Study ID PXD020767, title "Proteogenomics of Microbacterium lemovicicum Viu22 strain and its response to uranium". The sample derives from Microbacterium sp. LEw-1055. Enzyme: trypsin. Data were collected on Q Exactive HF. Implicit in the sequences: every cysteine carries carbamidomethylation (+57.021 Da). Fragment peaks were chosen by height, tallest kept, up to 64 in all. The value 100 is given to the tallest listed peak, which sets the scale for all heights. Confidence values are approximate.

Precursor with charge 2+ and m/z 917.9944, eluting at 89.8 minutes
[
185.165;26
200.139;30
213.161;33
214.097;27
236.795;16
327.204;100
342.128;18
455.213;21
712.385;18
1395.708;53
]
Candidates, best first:
* IVNIPEDLAPDELTPAK (0.60)
Matched peaks: 185.165 = a(2); 200.139 = y(2)-H2O; 213.161 = b(2); 327.204 = b(3); 342.128 = int PED; 455.213 = int IPED; 1395.708 = y(13)